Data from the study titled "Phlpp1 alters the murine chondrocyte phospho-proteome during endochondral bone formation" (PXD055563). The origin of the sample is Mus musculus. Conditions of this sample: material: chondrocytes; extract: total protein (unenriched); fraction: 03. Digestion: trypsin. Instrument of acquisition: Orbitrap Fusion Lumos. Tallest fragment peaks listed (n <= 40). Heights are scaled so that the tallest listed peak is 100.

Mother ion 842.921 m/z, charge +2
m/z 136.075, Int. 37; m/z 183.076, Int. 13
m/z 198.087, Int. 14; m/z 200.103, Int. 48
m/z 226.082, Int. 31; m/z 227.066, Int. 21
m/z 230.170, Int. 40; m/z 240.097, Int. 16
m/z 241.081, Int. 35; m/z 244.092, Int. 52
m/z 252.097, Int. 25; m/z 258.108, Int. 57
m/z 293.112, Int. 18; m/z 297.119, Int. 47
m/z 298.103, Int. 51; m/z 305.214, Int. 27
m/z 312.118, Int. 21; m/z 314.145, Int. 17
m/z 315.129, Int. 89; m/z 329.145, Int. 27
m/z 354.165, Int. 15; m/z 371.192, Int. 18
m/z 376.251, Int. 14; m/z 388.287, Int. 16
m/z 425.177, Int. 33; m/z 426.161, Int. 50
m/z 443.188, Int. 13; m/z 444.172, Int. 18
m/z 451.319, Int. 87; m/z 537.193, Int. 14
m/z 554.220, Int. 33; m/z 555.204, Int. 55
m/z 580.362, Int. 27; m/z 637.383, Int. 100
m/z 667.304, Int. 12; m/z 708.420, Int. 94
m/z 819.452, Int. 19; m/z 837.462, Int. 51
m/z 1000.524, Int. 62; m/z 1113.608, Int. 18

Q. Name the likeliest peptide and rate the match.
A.
1) QDAQELYEAGEK[TMTpro] - near certain

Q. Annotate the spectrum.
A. y1 (451.319), y2 (580.362), y3 (637.383), y4 (708.420), y5 (837.462), y6 (1000.524), y7 (1113.608), b2 (244.092), b3 (315.129), b4 (443.188), y5-H2O (819.452), b2-H2O (226.082), b2-NH3 (227.066), b3-H2O (297.119), b3-NH3 (298.103), b4-H2O (425.177), b4-NH3 (426.161), b5-H2O (554.220), b5-NH3 (555.204), b6-H2O (667.304), internal-AQ (200.103), internal-QE-H2O (240.097), internal-QE (258.108), internal-YE (293.112), internal-AQE (329.145), internal-QEL (371.192), internal-DAQE (444.172), immonium Y (136.075), whole tag (305.214)

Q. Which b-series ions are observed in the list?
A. b2, b3 and b4.

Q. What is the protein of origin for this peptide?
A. Annexin A4 (Anxa4, P97429), residues 173 to 184.

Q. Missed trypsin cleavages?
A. Missed sites: 0.